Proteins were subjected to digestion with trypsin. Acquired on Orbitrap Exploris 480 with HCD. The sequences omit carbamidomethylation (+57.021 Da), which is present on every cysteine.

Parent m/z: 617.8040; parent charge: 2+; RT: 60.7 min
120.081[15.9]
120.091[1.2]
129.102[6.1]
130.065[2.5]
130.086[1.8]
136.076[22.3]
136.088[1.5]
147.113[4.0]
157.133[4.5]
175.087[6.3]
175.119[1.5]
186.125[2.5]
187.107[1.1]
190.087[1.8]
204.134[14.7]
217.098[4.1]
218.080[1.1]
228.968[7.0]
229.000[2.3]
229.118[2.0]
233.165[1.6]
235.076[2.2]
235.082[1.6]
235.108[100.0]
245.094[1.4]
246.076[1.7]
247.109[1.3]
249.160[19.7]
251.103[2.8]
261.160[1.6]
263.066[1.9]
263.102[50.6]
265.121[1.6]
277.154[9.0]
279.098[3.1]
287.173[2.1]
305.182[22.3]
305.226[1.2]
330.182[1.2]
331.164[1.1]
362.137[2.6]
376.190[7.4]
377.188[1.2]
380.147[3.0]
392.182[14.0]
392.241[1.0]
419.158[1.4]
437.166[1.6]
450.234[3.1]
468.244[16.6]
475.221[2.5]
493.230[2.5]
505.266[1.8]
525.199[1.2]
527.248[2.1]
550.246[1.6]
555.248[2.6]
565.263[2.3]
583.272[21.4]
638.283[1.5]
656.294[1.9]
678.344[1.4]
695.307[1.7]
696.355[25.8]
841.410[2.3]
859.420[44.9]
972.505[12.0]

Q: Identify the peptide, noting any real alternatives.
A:
1. DFIYIDYTGK (prob. 99%)

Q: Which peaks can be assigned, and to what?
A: y1 (147.113), y2 (204.134), y3 (305.182), y4 (468.244), y5 (583.272), y6 (696.355), y7 (859.420), y8 (972.505), b2 (263.102), b3 (376.190), y1-H2O (129.102), y1-NH3 (130.086), y2-H2O (186.125), y2-NH3 (187.107), y3-H2O (287.173), y4-H2O (450.234), y5-H2O (565.263), y6-H2O (678.344), y7-H2O (841.410), b2-H2O (245.094), a2 (235.108), int. ID (229.118), int. FI-CO (233.165), int. IY-CO (249.160), int. DY-CO (251.103), int. FI (261.160), int. IY (277.154), int. DY (279.098), int. DYT-H2O (362.137), int. DYT (380.147), int. YID (392.182), int. DYTG (437.166), int. IDYT (493.230), int. IYID (505.266), int. YIDY (555.248), imm. F (120.081), imm. Y (136.076)

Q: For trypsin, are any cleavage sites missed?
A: None.

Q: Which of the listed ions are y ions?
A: y1, y2, y3, y4, y5, y6, y7 and y8.

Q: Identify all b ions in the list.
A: b2 and b3.